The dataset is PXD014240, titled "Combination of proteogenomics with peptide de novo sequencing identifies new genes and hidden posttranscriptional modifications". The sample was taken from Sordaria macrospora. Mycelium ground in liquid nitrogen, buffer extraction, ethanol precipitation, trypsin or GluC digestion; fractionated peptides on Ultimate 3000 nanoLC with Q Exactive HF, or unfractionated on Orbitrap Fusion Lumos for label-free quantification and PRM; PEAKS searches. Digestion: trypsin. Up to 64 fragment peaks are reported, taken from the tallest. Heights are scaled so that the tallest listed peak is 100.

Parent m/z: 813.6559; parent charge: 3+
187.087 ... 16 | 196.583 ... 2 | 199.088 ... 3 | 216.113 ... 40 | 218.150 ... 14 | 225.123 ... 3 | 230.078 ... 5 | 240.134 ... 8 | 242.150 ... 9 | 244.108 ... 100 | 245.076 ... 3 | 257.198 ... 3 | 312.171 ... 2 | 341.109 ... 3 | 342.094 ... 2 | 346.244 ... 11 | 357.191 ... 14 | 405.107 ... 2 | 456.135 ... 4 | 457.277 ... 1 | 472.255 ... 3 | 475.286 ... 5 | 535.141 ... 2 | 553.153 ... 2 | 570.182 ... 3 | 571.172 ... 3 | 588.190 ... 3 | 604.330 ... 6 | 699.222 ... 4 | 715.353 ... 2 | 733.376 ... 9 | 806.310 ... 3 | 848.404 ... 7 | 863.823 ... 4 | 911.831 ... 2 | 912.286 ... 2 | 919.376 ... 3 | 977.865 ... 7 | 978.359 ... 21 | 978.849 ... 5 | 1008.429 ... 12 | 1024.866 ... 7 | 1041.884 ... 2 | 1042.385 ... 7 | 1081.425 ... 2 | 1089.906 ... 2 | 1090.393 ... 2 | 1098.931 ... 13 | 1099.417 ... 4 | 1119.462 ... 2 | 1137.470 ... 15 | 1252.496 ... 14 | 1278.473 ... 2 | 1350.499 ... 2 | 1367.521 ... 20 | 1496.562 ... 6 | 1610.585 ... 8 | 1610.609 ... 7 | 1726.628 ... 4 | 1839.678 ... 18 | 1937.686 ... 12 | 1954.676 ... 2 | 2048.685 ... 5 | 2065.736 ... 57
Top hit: GWLQDNDNEDDEC[Carbamidomethyl]DEEEKKA [99%]
Modified residues: carbamidomethylation on C13
Calculated mass: 2437.9452 Da
Precursor error: +0.3 ppm
Intensity explained: 72%
Source protein: glycerol kinase (SMACR_07929, A0A8S8ZG66)
Position in protein: 565-584
Measured neutral mass: 2437.946 Da
Explained peaks: b(2) 244.11, y(17)-17 2065.74, a(2) 216.11, y(11) 1367.52, y(15) 1839.68, y(9) 1137.47, y(2) 218.15, b(3) 357.19, y(10) 1252.50, y(8) 1008.43, y(16)-17 1937.69, y(3) 346.24, LQ internal 242.15, y(6) 733.38, y(13) 1610.61, y(7) 848.40, y(16)^2 977.87, y(12) 1496.56, y(5) 604.33, y(4) 475.29, DN internal 230.08, ED internal 245.08, KK internal 257.20, DEC[Carbamidomethyl] internal 405.11, y(6)-18 715.35, y(17)^2 1041.88, y(11)-17 1350.50, y(15)-17^2 911.83, y(18)-17^2 1089.91, y(9)-18 1119.46, y(4)-18 457.28